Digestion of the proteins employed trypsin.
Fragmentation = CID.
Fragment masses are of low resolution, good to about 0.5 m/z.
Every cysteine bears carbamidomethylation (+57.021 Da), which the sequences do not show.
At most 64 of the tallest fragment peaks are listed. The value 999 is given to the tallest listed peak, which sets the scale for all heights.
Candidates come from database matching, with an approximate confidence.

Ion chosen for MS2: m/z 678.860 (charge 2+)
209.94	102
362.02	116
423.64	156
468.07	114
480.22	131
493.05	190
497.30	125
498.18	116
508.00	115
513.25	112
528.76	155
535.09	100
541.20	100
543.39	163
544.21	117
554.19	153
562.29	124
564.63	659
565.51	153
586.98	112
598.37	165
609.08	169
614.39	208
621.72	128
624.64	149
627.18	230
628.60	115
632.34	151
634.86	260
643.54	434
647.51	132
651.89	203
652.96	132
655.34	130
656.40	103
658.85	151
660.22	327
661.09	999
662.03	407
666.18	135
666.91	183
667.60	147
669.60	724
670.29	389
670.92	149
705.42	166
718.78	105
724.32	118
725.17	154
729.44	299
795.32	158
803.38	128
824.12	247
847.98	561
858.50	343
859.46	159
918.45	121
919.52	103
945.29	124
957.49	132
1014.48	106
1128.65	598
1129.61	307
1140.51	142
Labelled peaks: 362.02 is y(4) | 554.19 is b(5) | 562.29 is y(6) | 564.63 is y(11)++ | 669.60 is precursor-H2O++ | 795.32 is b(7) | 803.38 is y(8) | 918.45 is y(9) | 1128.65 is y(11) | 1129.61 is y(11) 13C
What it could be:
  NNPIDQLSLSAGK, confident
PTMs: none
Theoretical neutral mass: 1355.7045 Da
Share of listed intensity explained: 23%
Backbone bonds with an ion: 5 of 12
Stretches of unproven order: P3-I4, Q6-L7, S8-L9, S10-K13